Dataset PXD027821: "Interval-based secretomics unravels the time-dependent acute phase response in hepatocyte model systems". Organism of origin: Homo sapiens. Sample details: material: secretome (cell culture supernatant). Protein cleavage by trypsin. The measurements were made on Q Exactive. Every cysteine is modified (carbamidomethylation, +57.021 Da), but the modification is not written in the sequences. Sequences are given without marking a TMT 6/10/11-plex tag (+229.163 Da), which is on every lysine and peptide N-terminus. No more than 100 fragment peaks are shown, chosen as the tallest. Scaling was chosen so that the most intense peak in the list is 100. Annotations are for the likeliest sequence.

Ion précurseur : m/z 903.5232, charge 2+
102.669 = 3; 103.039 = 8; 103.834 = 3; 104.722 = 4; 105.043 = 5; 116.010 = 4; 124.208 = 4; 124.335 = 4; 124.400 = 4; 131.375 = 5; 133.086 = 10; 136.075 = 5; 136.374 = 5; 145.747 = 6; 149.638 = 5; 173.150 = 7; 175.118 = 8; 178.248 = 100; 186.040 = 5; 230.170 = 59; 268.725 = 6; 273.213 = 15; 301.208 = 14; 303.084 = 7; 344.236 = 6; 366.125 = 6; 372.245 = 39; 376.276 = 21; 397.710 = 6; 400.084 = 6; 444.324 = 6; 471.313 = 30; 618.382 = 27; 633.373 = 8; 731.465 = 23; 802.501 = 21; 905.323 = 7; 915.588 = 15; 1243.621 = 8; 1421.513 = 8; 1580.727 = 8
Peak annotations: y1 +K (376.276); y3 +QE (633.373); b1 +A (301.208); b2 +A (372.245); b3 +V (471.313); b4 +F (618.382); b5 +L (731.465); b6 +A (802.501); b7 +L (915.588); a1 (273.213); cleaved tag (230.170)
Interpretation: AAVFLALEEQEK (0.99)
Mods: only the fixed ones
Monoisotopic mass: 1805.0340 Da
Mass error: -1.2 ppm
Explained intensity: 50%
Backbone bonds with an ion: 9 of 11
Protein: Centrosomal protein 43 (CEP43, O95684)
Location: 39-50
Taxon: Homo sapiens
Observed mass: 1805.032 Da
Stretches of unproven order: Q10-E11